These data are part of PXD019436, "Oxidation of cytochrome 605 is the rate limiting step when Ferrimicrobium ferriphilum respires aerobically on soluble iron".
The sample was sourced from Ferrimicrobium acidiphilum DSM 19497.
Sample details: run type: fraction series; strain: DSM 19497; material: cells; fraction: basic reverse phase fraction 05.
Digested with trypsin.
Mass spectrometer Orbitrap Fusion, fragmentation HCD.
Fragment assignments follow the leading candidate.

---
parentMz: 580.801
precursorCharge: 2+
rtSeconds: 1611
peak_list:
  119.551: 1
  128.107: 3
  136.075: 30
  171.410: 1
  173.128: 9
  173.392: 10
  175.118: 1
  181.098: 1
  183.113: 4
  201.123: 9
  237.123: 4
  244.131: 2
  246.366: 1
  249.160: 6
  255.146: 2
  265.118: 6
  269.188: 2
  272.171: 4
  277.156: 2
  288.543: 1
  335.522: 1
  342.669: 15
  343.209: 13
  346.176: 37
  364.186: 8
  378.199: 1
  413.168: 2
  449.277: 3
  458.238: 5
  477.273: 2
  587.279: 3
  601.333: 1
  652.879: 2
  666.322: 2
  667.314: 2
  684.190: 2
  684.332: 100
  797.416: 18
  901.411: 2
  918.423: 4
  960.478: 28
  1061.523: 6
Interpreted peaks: y1 +R = 175.118 | y2 +P = 272.171 | y3 +A = 343.209 | y4 +D = 458.238 | y5 +Q[+0.9840] = 587.279 | y6 +P = 684.332 | y6(2+) = 342.669 | y7 +L = 797.416 | y8 +Y = 960.478 | y9 +T = 1061.523 | b2 +VT = 201.123 | b3 +Y = 364.186 | b4 +L = 477.273 | y2-NH3 = 255.146 | y6-H2O = 666.322 | b2-H2O = 183.113 | b3-H2O = 346.176 | a2 = 173.128 | a4 = 449.277 | internal TY-CO = 237.123 | internal YL-CO = 249.160 | internal TY = 265.118 | internal YL = 277.156 | internal PQ[+0.9840]DA = 413.168 | immonium Y = 136.075
Sequence: VTYLPQ[+0.9840]DAPR, 0.99
Modified residues: deamidation on Q6
Chemical formula: C52H81N13O17
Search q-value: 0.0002
Measured neutral mass: 1159.587 Da
Order taken from the database: none